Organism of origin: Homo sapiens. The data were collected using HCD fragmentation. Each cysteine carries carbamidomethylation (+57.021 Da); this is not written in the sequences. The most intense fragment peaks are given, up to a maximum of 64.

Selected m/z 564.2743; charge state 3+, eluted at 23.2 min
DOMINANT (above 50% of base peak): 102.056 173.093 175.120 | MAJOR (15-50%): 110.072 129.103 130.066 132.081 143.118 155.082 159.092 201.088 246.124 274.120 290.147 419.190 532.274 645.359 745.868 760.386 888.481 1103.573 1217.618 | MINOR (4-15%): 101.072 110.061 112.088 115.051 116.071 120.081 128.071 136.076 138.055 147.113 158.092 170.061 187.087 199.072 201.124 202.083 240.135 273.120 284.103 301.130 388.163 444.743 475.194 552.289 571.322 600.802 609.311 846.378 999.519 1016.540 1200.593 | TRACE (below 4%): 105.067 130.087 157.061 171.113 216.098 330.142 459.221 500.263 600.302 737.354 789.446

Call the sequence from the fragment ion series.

Neutral mass 1689.801 Da (precursor m/z 564.2743, 3+).

Starting from water plus a proton (19.018), the y series reads from the C-terminus:
y1 175.120: +156.102 = R
y2 290.147: +115.027 = D
y3 419.190: +129.043 = E
y4 532.274: +113.084 = L/I
y5 645.359: +113.085 = L/I
y6 760.386: +115.027 = D
y7 888.481: +128.095 = K
y8 1016.540: +128.059 = Q
y9 1103.573: +87.033 = S
y10 1217.618: +114.045 = N
Gap between the last y ion and the whole peptide (MH+): 473.19 = residues left unassigned

Together the steps give [473.19 Da]NSQKDLLEDR, with each open stretch written as its mass. Leu and Ile weigh the same, so both are written L.

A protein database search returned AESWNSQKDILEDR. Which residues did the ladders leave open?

473.19 Da is AESW, whose residues add up to 473.191.
The whole peptide comes to 1689.796 Da, against 1689.801 measured.

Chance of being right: 99%
Ions assigned:
y1 175.120
y2 290.147
y3 419.190
y4 532.274
y5 645.359
y6 760.386
y7 888.481
y7++ 444.743
y8 1016.540
y9 1103.573
y9++ 552.289
y10 1217.618
y10++ 609.311
y12++ 745.868
b2 201.088
y1-NH3 158.092
y2-NH3 273.120
y8-NH3 999.519
y8-NH3++ 500.263
y10-NH3 1200.593
y10-H2O++ 600.302
y10-NH3++ 600.802
y12-NH3++ 737.354
a2 173.093
NS internal 202.083
SQ internal 216.098
SW-CO internal 246.124
SW internal 274.120
WN internal 301.130
NSQ internal 330.142
SWN internal 388.163
SQKD internal 459.221
SWNS internal 475.194
immonium Q 101.072
immonium E 102.056
immonium R-NH3 112.088
immonium W 159.092